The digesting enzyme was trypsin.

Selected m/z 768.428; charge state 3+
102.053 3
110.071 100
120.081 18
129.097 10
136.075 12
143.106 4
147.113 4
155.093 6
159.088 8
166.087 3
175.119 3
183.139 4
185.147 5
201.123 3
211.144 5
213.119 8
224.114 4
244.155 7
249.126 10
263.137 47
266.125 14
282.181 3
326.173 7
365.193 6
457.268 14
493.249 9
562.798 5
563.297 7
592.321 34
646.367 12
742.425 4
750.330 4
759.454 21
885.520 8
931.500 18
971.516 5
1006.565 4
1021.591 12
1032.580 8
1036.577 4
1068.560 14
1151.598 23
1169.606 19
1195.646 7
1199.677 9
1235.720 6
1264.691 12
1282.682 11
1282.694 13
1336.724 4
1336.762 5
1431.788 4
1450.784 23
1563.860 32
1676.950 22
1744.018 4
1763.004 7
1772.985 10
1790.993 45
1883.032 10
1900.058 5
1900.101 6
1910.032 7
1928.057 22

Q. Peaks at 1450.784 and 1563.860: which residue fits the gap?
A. The gap is 113.076, which matches leucine or isoleucine (L/I), residue mass 113.084.

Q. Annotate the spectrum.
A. immonium H (110.071) | immonium F (120.081) | y1 (166.087) | internal PL (211.144) | y2 (263.137) | b2 (266.125) | internal LPA (282.181) | internal LNH (365.193) | b4 (493.249) | b5 (592.321) | internal PALLNH (646.367) | b8 (931.500) | y9 (1021.591) | b9 (1068.560) | b10-H2O (1151.598) | b10 (1169.606) | y11 (1235.720) | b11-H2O (1264.691) | b11 (1282.694) | b13 (1450.784) | b14 (1563.860) | b15 (1676.950) | a16 (1763.004) | b16-H2O (1772.985) | b16 (1790.993) | a17 (1900.058) | b17-H2O (1910.032) | b17 (1928.057)

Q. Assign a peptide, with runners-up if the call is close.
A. HQNLVPLEHTLPALLNHLPF
ID confidence: secure, 99%

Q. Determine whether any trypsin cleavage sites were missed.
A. None present.

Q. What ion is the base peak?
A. At m/z 110.071 the ion is immonium H, which denotes the immonium ion of histidine.

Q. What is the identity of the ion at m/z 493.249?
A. The peak at m/z 493.249 comes from b4, that is, the first 4 residues (HQNL), charge 1+.

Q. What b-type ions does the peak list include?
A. b2, b4, b5, b8, b9, b10, b11, b13, b14, b15, b16 and b17.